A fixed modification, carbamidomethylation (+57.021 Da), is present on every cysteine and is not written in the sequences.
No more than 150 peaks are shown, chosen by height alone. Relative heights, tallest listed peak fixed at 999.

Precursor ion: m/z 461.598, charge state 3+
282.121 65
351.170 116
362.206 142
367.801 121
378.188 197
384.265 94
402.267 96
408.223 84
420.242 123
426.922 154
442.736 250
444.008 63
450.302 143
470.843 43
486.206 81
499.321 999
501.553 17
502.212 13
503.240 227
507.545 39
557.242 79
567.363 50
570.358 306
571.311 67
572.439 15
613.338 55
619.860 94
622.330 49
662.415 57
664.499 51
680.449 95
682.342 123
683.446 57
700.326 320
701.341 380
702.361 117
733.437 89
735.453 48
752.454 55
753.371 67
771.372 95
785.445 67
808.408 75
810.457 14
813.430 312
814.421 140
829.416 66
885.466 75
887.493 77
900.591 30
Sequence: SGHGFK[+86.0368]LAPVVGK
Confidence: fairly confident
Molecular formula: C64H103N17O17 | Calculated monoisotopic mass: 1381.7718 Da | From protein: Peroxisomal sarcosine oxidase (Pipox, Q9D826) | Neutral mass: 1381.772 Da | Peptide ends: one end was not made by the enzyme | Order taken from the database: S1-G2, G4-F5, V10-K13
Annotated peaks:
mz,ion
282.121,b3
402.267,y4
442.736,b8++
486.206,b5
499.321,y5
570.358,y6
619.860,y11++
682.342,b6-H2O
683.446,y7
700.326,b6
813.430,b7

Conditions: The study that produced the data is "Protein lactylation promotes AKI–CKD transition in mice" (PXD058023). The sample was taken from Mus musculus. Sample details: material: kidney. Digested with trypsin. Note that the instrument was timsTOF Pro. Processing: isotope clusters collapsed and converted to charge 1; other peaks left as measured.